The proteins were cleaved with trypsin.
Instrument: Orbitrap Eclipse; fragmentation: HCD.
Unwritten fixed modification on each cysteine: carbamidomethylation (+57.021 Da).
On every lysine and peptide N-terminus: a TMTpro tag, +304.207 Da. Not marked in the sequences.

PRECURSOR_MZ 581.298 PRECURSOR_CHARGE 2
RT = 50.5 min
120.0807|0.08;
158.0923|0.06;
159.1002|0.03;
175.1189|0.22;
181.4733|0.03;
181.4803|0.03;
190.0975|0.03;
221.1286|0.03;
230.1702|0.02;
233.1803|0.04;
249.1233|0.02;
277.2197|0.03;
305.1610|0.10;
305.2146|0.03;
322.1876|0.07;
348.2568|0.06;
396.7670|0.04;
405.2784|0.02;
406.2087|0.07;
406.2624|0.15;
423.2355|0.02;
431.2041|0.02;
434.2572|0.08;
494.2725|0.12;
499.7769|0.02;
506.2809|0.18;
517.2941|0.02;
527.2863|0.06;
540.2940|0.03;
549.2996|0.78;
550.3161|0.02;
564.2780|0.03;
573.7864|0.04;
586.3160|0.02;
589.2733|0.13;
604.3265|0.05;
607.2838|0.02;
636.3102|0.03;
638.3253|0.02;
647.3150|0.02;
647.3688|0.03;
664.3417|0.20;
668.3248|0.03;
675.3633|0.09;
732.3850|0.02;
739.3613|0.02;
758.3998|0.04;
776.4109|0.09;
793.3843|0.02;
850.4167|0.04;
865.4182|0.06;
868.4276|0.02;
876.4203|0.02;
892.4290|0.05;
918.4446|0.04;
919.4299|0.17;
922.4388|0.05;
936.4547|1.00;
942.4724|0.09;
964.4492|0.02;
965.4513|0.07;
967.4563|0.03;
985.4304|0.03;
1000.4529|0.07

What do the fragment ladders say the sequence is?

Precursor m/z 581.298, charge 2+, neutral mass 1160.581 Da.

The y series goes from the C-terminus, and its starting value is water plus a proton (19.018):
y1 175.1189: +156.1011 = R
y2 322.1876: +147.0687 = F
y3 423.2355: +101.0479 = T
y4 494.2725: +71.0370 = A
Whole peptide (MH+) minus the last y ion: 667.32 = residues not identified by this step

b series, N-terminal residue first, counted from a proton (1.007):
b1 434.2572: +433.2499 = E with the terminal +304.21
b3 668.3248: +234.0676 = tentatively M(+15.99) + S, order unknown
b4 739.3613: +71.0365 = A
Between the last b ion and the whole peptide (MH+ - H2O): 404.22 = residues not identified by this step

Combined: E(234.0676 Da)ATFR. These steps give only the mass of each gap.

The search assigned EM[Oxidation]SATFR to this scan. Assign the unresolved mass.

The gap of 234.0676 is M[Oxidation]S, calculated 234.067.
The peptide's calculated mass is 1160.582 Da.

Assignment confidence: 99%
Peaks accounted for: parent-CH4SO++ at 549.2996, y1 at 175.1189, y6-CH4SO at 664.3417, a1 at 406.2624, y4 at 494.2725, y2-NH3 at 305.1610, b4-CH4SO at 675.3633, b5-CH4SO at 776.4109, b1 at 434.2572, immonium F at 120.0807, y2 at 322.1876, y3-NH3 at 406.2087, y1-NH3 at 158.0923, b3-CH4SO at 604.3265, intact tag at 305.2146, b3 at 668.3248, y5-NH3 at 564.2780, b4 at 739.3613, y3 at 423.2355, b2-CH4SO at 517.2941